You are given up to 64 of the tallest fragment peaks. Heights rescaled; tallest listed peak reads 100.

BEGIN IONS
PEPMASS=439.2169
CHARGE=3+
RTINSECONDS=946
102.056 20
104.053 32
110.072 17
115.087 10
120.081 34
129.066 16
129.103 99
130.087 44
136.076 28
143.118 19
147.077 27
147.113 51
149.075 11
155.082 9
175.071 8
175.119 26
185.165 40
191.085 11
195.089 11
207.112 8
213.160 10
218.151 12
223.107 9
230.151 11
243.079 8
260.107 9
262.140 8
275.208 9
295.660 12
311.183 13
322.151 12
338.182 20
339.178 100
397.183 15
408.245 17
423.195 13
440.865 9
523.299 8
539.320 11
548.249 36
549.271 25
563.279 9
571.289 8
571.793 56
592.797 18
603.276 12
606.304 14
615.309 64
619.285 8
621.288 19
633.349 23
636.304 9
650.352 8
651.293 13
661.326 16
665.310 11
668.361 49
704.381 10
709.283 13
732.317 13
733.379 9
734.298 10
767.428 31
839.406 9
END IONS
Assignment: SSFRGEEK[+57.0215]YR
Confidence: low, 40%
Other candidates: anything else - low, 60%
Precursor neutral mass: 1314.629 Da
Matched peaks:
- 102.056: imm. E
- 120.081: imm. F
- 136.076: imm. Y
- 147.077: a2
- 175.071: b2
- 175.119: y1
- 338.182: y2
- 523.299: y3
- 571.289: y8^2

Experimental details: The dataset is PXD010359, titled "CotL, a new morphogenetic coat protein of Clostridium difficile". Organism of origin: Clostridioides difficile 630. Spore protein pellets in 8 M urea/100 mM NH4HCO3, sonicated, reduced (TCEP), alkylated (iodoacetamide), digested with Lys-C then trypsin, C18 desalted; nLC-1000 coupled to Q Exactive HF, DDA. Experimental condition: strain: 630; material: spores; extract: total spore proteins, urea 8 M. Digested with trypsin. Fragmentation was carried out by HCD, with Q Exactive HF as the instrument.